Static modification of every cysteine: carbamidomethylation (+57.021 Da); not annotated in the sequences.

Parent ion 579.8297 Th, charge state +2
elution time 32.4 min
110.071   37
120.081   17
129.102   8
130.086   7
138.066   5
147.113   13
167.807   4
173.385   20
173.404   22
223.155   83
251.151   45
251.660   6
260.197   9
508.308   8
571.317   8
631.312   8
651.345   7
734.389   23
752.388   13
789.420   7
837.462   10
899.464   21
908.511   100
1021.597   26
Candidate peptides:
#1 HIATDLTFIK, probability 99%
Modifications: none; Chemical formula: C54H87N13O15; Monoisotopic mass: 1157.6445 Da; Precursor error: +0.3 ppm; Stretches of unproven order: T4-L6
Fragment matches:
* 147.113 = y1
* 260.197 = y2
* 508.308 = y4
* 837.462 = y7
* 908.511 = y8
* 1021.597 = y9
* 251.151 = b2
* 651.345 = b6
* 752.388 = b7
* 899.464 = b8
* 129.102 = y1-H2O
* 130.086 = y1-NH3
* 734.389 = b7-H2O
* 223.155 = a2
* 571.317 = precursor-NH3(2+)
* 110.071 = immonium H
* 120.081 = immonium F

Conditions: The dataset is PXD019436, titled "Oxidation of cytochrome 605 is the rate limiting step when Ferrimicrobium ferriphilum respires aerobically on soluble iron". Sample: Ferrimicrobium acidiphilum DSM 19497. Sample details: run type: fraction series; strain: DSM 19497; material: cells; fraction: basic reverse phase fraction 03. For digestion, trypsin was used. Acquisition: HCD on Orbitrap Fusion.